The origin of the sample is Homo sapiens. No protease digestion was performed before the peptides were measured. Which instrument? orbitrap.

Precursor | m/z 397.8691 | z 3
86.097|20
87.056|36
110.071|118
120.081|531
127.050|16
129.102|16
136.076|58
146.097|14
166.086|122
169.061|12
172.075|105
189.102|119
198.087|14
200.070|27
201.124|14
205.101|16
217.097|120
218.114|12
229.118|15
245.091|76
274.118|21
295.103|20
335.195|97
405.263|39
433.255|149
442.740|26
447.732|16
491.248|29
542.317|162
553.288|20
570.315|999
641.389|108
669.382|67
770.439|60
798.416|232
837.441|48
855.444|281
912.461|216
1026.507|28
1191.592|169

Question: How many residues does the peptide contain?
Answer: Its length is 10 residues.

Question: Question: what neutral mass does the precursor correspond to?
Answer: 1190.585 Da; that is (m/z − 1.00728) times 3.

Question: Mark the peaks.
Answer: y1+ (166.086) | b3+ (433.255) | b4+ (570.315) | b5+ (669.382) | b5++ (335.195) | b6+ (798.416) | b7+ (855.444) | b8+ (912.461) | b9+ (1026.507) | b4-NH3+ (553.288) | b7-H2O+ (837.441) | b8-H2O++ (447.732) | a3+ (405.263) | a4+ (542.317) | a5+ (641.389) | precursor+ (1191.592) | int VE-CO (201.124) | int VE (229.118) | imm(L/I) (86.097) | imm(N) (87.056) | imm(H) (110.071) | imm(F) (120.081) | imm(Y) (136.076)

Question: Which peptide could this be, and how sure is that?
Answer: RYLHVEGGNF
Certainty: 99%
Alternative assignments: none

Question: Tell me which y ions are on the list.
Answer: y1.

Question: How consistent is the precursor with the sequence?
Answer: Theory gives m/z 397.8684; the error is then +1.9 ppm.